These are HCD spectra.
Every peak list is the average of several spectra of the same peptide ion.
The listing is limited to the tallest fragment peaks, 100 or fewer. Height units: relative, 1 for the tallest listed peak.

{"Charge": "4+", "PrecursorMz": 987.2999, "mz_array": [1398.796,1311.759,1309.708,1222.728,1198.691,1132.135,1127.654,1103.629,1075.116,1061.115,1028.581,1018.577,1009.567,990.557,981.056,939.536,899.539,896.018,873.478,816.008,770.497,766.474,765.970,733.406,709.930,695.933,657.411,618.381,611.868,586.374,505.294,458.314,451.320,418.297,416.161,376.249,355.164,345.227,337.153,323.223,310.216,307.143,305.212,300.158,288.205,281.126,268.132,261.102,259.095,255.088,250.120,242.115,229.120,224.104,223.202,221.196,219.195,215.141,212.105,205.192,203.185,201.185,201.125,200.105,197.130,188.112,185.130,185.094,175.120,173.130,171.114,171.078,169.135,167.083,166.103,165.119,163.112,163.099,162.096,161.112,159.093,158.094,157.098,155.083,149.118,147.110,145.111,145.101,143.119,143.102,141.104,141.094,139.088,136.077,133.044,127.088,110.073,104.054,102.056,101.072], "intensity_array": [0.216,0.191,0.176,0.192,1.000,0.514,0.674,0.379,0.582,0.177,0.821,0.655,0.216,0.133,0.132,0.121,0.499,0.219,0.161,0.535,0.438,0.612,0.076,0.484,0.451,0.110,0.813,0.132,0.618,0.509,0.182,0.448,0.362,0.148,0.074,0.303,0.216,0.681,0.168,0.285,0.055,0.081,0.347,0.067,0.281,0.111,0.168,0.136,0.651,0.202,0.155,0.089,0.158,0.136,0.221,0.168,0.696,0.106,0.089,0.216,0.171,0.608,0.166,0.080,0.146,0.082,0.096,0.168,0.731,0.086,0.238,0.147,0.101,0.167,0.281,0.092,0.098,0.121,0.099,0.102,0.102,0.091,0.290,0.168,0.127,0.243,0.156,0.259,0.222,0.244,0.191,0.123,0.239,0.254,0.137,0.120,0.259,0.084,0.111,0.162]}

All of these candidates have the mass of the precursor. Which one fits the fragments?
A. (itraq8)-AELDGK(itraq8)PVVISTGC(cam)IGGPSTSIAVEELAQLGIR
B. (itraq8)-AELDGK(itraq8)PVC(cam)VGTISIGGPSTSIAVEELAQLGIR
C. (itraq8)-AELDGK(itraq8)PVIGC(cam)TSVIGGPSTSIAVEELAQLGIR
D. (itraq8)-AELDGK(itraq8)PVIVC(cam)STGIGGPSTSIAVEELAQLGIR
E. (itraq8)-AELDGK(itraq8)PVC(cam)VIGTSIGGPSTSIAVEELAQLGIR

Answer: D, (itraq8)-AELDGK(itraq8)PVIVC(cam)STGIGGPSTSIAVEELAQLGIR. b and y ion matches: 25 for A, 24 for B, 25 for C, 28 for D and 25 for E.

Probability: 99%
Peak annotations:
1198.691 → y11
1028.581 → y9
657.411 → y6
175.120 → y1
345.227 → y3
1127.654 → y10
1018.577 → b14(2+)
259.095 → internal-EE
611.868 → b6(2+)
766.474 → b9(2+)
1075.116 → b15(2+)
816.008 → b10(2+)
1132.135 → b17(2+)
586.374 → y5
899.539 → y8
733.406 → b4
709.930 → b8(2+)
458.314 → y4
770.497 → y7
1103.629 → b16(2+)
305.212 → whole tag
376.249 → b1
157.098 → internal-PS-CO
288.205 → y2
171.114 → internal-GI
143.119 → internal-GI-CO
896.018 → b11(2+)
1398.796 → y13
1009.567 → b14-H2O(2+)
1222.728 → b6
1311.759 → y12
505.294 → b2
1309.708 → b21-NH3(2+)
185.094 → internal-PS
155.083 → internal-GP
167.083 → internal-PS-H2O
201.125 → internal-SI
101.072 → imm. Q
229.120 → internal-LD
197.130 → internal-PV
133.044 → imm. C(cam)
224.104 → internal-GPS-H2O
981.056 → b13-H2O(2+)
618.381 → b3
939.536 → b12(2+)
127.088 → internal-GP-CO
102.056 → imm. E
169.135 → internal-PV-CO
185.130 → internal-IA
158.094 → y1-NH3
242.115 → internal-GPS
212.105 → internal-GGP
173.130 → internal-SI-CO
200.105 → internal-AQ
300.158 → internal-AVE
310.216 → internal-PVI